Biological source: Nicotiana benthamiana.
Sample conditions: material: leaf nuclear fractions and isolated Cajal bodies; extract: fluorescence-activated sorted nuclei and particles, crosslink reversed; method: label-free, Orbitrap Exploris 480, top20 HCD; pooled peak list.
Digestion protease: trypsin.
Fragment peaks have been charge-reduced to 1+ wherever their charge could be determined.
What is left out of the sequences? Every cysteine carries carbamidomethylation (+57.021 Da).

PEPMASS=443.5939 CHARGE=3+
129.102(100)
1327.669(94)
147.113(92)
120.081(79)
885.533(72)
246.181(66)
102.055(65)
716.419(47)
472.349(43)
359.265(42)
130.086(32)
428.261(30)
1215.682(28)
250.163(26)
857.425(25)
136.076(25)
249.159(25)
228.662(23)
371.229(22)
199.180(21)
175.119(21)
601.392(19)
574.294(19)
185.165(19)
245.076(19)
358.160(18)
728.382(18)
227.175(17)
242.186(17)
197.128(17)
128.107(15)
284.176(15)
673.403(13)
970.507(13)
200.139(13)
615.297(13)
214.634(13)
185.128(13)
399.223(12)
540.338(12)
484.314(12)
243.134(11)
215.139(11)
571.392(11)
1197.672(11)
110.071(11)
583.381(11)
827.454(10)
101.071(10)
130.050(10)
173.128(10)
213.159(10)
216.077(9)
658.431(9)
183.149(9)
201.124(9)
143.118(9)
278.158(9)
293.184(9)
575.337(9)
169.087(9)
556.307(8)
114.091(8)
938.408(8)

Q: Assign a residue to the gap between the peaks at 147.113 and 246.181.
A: The observed gap, 99.068, agrees with the residue mass of valine (V), 99.068.

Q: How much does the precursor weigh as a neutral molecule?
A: Applying (m/z − 1.00728) × 3 yields 1327.760 Da.

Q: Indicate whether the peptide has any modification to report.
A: Modifications to report: none.

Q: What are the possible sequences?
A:
- LKEIEDELIVK	confident, 99%

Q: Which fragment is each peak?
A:
| m/z | ion |
|---|---|
| 102.06 | imm E |
| 129.10 | y1-H2O |
| 130.09 | y1-NH3 |
| 147.11 | y1 |
| 242.19 | b2 |
| 246.18 | y2 |
| 358.16 | int(IED) |
| 359.27 | y3 |
| 371.23 | b3 |
| 472.35 | y4 |
| 484.31 | b4 |
| 583.38 | y5-H2O |
| 601.39 | y5 |
| 716.42 | y6 |
| 728.38 | b6 |
| 827.45 | y7-H2O |
| 857.43 | b7 |
| 970.51 | b8 |
| 1197.67 | y10-H2O |
| 1215.68 | y10 |

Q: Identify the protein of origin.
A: Cohesin subunit SA-3 (LOC104214069, A0A1U7VAH0, Nicotiana sylvestris), residues 650 to 660 (other genes whose proteins hold it: 3).